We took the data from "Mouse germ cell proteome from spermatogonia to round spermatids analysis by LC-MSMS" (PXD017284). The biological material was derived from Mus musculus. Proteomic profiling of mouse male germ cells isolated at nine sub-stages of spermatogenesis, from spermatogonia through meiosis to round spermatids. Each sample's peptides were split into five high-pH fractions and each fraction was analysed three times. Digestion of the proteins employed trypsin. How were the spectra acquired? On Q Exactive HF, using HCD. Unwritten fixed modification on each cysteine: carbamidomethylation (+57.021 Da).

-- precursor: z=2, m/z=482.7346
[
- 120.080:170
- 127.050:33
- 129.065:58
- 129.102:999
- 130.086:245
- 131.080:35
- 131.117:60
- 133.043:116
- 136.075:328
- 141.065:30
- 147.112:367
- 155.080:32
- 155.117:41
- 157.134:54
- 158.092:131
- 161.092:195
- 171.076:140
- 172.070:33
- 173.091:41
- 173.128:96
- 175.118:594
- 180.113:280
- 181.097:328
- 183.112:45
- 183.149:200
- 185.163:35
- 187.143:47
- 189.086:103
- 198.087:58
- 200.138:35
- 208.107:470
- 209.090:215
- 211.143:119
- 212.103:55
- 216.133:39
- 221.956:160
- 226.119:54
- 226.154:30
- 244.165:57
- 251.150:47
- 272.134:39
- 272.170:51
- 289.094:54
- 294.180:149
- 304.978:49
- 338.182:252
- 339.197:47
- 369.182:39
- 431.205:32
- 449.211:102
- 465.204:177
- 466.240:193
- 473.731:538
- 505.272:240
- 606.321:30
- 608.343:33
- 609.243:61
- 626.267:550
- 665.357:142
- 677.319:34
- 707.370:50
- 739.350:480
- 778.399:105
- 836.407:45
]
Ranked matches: {"QPLCQYR": 0.99}
Modified residues: only the fixed ones
Chemical formula: C41H65N13O12S
Share of listed intensity explained: 47%
Bond coverage: 6 of 6
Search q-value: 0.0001
From protein: Erythroid differentiation-related factor 1 (Edrf1, Q6GQV7)
Protein positions: 1016-1022
Organism: Mus musculus
Residues whose order the peaks leave open: none
Identified fragments:
ion	m/z
immonium C(cam)	133.043
immonium Y	136.075
y1-NH3	158.092
y1	175.118
PL-CO internal	183.149
b2-H2O	208.107
b2-NH3	209.090
PL internal	211.143
b2	226.119
CQ internal	289.094
y2	338.182
b3	339.197
y3-NH3	449.211
y3	466.240
p-H2O++	473.731
y4-NH3	609.243
y4	626.267
y5	739.350
y6	836.407